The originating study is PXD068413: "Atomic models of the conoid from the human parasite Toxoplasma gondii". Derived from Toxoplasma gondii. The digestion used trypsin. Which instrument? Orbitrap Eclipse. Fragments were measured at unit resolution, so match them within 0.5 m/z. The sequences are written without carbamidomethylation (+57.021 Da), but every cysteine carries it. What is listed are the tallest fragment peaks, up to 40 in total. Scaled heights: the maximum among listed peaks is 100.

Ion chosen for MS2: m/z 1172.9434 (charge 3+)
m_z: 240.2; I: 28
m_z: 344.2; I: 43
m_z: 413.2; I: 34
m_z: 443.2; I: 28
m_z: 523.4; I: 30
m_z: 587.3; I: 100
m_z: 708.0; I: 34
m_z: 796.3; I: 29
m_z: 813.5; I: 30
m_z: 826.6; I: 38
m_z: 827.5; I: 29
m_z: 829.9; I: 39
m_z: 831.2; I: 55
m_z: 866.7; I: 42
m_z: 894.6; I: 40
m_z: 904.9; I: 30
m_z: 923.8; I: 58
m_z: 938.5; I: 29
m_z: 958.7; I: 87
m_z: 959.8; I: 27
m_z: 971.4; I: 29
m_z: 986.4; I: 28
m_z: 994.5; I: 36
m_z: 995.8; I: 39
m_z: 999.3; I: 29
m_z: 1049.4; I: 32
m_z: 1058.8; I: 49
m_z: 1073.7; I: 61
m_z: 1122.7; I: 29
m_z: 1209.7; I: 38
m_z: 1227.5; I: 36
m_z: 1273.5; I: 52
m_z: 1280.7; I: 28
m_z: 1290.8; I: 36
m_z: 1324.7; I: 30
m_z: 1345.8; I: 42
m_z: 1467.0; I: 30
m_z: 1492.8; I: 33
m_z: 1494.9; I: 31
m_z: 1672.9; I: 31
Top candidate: ETLVIGGRPPGNVSDPAALAAWADTVEELPM(ox)PVK
Probability correct: 0.90
Modifications: oxidation on M31
Formula: C156H250N40O50S
Precursor error: +3.2 ppm
Cleavages seen: 10 of 33
Protein: Perforin-like protein PLP1 (PLP1, S8F8Y9)
Residues: 744-777
Peaks accounted for:
  587.3 y5
  1273.5 y11
  1672.9 y15
  1058.8 y31^3
  344.2 b3
  443.2 b4
  826.6 b8
  1290.8 b13
  1492.8 b15
  831.2 b17^2
  866.7 b18^2
  1122.7 b23^2
  958.7 y8 or b20^2